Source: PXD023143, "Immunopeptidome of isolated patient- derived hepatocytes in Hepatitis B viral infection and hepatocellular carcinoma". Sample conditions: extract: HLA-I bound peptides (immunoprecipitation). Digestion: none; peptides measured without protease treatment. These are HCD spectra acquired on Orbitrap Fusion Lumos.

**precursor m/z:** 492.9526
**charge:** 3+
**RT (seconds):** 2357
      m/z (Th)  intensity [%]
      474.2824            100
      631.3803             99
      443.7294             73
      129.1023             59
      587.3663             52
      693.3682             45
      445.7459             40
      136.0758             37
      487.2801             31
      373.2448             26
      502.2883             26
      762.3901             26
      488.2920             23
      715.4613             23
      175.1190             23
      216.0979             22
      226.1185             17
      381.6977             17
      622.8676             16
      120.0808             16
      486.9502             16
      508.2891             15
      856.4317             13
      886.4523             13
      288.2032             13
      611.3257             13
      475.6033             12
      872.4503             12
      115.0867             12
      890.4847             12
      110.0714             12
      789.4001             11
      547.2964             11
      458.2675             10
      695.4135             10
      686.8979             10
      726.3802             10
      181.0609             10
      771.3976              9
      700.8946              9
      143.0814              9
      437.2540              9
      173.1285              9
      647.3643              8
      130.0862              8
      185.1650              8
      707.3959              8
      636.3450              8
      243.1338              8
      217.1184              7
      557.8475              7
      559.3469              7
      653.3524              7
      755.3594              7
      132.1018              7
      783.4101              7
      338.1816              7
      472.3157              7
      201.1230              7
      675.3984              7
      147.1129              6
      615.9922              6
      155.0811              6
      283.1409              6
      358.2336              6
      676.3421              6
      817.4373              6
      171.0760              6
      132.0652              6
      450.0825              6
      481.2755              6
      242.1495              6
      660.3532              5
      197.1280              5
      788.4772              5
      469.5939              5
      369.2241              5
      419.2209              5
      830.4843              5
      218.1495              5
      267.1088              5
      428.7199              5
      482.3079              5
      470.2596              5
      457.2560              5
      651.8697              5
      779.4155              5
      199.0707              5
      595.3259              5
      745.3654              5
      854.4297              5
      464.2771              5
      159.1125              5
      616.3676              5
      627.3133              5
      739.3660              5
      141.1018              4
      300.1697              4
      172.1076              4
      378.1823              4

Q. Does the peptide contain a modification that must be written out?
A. Negative.

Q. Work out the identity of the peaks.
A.
175.1190,y1 +R
288.2032,y2 +L
474.2824,y3 +W
587.3663,y4 +I
715.4613,y5 +K
358.2336,y5²⁺
830.4843,y6 +D
557.8475,y8²⁺ +RK
631.3803,y9²⁺ +F
695.4135,y10²⁺ +Q
216.0979,b2 +SQ
647.3643,b5 +FRK
762.3901,b6 +D
381.6977,b6²⁺
890.4847,b7 +K
445.7459,b7²⁺
502.2883,b8²⁺ +I
595.3259,b9²⁺ +W
651.8697,b10²⁺ +L
457.2560,y3-NH3
622.8676,y9-NH3²⁺
686.8979,y10-NH3²⁺
199.0707,b2-NH3
745.3654,b6-NH3
486.9502,p-H2O³⁺
487.2801,p-NH3³⁺
300.1697,IW internal
547.2964,FRKD internal
120.0808,imm(F)

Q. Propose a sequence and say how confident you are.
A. SQFRKDKIWLR
Confidence: 99%
Another precursor seems to contribute: GAYGQAVRY, charge 2, m/z 492.75; its peaks: y2 338.1816, y3 437.2540, y4 508.2891, y5 636.3450, y6 693.3682, y7 856.4317